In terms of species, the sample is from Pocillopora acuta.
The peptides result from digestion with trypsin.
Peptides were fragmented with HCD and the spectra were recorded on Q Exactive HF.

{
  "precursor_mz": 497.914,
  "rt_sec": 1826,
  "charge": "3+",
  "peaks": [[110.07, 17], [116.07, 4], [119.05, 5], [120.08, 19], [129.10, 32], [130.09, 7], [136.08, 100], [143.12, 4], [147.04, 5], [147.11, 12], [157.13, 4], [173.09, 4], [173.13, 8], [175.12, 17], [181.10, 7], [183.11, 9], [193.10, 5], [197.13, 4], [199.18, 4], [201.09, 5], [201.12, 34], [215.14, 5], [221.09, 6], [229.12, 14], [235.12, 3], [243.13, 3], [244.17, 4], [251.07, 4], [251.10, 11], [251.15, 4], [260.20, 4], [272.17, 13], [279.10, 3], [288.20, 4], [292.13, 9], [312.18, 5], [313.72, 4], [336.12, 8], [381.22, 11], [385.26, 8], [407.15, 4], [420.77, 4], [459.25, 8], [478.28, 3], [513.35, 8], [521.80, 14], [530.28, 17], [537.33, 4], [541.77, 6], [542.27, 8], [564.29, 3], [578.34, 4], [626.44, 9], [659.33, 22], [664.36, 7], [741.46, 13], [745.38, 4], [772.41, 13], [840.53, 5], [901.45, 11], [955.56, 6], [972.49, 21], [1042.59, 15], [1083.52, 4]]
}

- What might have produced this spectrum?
  * LDYQAEIEAFHR 99%

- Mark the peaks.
  110.07 -> Imm-H, 120.08 -> Imm-F, 136.08 -> Imm-Y, 175.12 -> y1, 201.12 -> a2, 215.14 -> internal EI-CO, 229.12 -> b2, 243.13 -> internal EI, 251.10 -> internal DY-CO, 279.10 -> internal DY, 292.13 -> internal YQ, 312.18 -> y2, 407.15 -> internal DYQ, 459.25 -> y3, 530.28 -> y4, 541.77 -> y9-H2O²⁺, 542.27 -> y9-NH3²⁺, 659.33 -> y5, 772.41 -> y6, 901.45 -> y7, 972.49 -> y8, 1083.52 -> y9-NH3
Further peaks fit a co-eluting peptide: YGDISDVDLKIPR (3+), giving 221.09 -> b2, 272.17 -> y2, 336.12 -> b3, 385.26 -> y3, 513.35 -> y4, 626.44 -> y5, 741.46 -> y6, 840.53 -> y7, 955.56 -> y8, 1042.59 -> y9